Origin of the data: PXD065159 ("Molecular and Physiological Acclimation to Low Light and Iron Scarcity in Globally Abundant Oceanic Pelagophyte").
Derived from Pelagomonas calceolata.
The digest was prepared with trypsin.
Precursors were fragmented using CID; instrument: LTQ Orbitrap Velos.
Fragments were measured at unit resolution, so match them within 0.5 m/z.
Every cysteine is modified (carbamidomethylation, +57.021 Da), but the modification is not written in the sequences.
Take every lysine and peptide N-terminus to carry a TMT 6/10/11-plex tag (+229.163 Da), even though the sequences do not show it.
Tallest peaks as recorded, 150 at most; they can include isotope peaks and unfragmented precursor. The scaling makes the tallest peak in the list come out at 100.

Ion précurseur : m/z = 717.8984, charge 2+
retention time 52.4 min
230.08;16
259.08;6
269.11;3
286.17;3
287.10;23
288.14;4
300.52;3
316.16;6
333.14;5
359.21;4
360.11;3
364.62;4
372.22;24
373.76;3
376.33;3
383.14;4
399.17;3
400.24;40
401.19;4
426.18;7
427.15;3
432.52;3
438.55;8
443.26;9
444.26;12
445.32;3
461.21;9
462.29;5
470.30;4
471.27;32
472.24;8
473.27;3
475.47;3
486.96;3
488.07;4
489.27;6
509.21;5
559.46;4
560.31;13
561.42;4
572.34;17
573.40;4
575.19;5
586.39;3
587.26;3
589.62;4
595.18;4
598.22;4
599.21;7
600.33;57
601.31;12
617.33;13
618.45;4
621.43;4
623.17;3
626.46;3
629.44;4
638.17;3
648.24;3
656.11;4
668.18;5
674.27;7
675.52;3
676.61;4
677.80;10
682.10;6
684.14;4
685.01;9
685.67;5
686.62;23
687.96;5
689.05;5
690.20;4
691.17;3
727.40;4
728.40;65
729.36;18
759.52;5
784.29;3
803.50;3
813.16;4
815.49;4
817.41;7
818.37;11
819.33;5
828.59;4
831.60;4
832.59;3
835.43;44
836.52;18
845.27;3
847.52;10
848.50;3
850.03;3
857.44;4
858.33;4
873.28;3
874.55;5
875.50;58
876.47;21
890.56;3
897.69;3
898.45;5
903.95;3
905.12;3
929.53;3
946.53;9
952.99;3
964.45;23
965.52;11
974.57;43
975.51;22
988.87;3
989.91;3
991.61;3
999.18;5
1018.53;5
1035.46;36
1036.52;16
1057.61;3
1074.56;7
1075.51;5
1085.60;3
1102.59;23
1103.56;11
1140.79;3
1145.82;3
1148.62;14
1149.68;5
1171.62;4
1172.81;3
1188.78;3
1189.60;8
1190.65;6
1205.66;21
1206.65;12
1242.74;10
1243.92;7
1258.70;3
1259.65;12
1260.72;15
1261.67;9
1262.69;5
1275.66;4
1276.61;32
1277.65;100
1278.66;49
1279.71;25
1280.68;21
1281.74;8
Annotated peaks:
| m/z | ion |
|---|---|
| 287.10 | b1 |
| 316.16 | y3-17 |
| 333.14 | y3 |
| 372.22 | a2 |
| 400.24 | b2 |
| 401.19 | b2 iso1 |
| 443.26 | a3 or y4-18 |
| 444.26 | y4-17 |
| 445.32 | y4-17 iso1 |
| 461.21 | y4 |
| 471.27 | b3 |
| 472.24 | b3 iso1 |
| 560.31 | y5 |
| 561.42 | y5 iso1 |
| 572.34 | a4 |
| 600.33 | b4 |
| 601.31 | b4 iso1 |
| 728.40 | b5 |
| 729.36 | b5 iso1 |
| 817.41 | y7-18 |
| 818.37 | y7-17 |
| 819.33 | y7-17 iso1 |
| 835.43 | y7 |
| 836.52 | y7 iso1 |
| 857.44 | b6-18 |
| 875.50 | b6 |
| 876.47 | b6 iso1 |
| 946.53 | a7 or y8-18 |
| 964.45 | y8 |
| 965.52 | y8 iso1 |
| 974.57 | b7 |
| 975.51 | b7 iso1 |
| 1035.46 | y9 |
| 1036.52 | y9 iso1 |
| 1085.60 | b8-17 |
| 1102.59 | b8 |
| 1103.56 | b8 iso1 |
| 1148.62 | y10 |
| 1149.68 | y10 iso1 |
| 1171.62 | b9-18 |
| 1172.81 | b9-18 iso1 |
| 1189.60 | b9 |
| 1190.65 | b9 iso1 |
| 1242.74 | b10-18 |
| 1243.92 | b10-18 iso1 |
| 1260.72 | b10 |
| 1261.67 | b10 iso1 |
Best hit: GLAEQFVQSAR 99%
Monoisotopic mass: 1433.7830 Da | Matched intensity: 53% | Backbone bonds with an ion: 10 of 10 | From protein: VWFA domain-containing protein (PCAL00307_LOCUS145, A0A7S4E278) | Protein's organism: Pelagomonas calceolata | Precursor neutral mass: 1433.782 Da | Residues the ladder does not order: none